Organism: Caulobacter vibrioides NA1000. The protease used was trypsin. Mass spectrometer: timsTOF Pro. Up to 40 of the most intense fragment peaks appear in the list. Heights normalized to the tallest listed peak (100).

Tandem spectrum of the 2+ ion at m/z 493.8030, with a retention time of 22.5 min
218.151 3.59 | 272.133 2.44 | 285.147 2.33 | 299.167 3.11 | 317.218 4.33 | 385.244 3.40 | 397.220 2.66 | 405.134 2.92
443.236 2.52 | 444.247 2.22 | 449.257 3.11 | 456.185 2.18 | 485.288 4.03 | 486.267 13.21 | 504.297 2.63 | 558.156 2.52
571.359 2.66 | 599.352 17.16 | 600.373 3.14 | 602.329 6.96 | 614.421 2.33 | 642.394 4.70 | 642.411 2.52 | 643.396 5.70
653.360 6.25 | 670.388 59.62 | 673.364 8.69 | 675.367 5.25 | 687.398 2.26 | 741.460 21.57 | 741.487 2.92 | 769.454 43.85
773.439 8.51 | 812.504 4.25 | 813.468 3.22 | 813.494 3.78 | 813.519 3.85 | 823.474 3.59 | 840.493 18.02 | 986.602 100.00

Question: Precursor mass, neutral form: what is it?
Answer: 985.591 Da; that is (m/z − 1.00728) times 2.

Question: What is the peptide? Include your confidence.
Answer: RDTLLAVAK (almost certain, 99%)

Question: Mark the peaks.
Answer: y2 = 218.151, y3 = 317.218, y6 = 614.421, b2 = 272.133, b4 = 486.267, b5 = 599.352, b6 = 670.388, b7 = 769.454, b8 = 840.493, y8-NH3 = 813.468, b6-NH3 = 653.360, b8-NH3 = 823.474, a5 = 571.359, a6 = 642.394, a7 = 741.460, a8 = 812.504, p-NH3++ = 485.288, p = 986.602

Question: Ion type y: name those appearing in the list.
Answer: y2, y3 and y6.

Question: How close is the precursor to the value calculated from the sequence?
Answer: By calculation the m/z is 493.8033, which means an error of -0.6 ppm.

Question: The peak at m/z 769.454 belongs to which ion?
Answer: m/z 769.454 is assigned as b7, that is, the first 7 residues (RDTLLAV), charge 1+.

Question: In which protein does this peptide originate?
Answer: GTPase Era (era, B8H630), residues 147 to 155.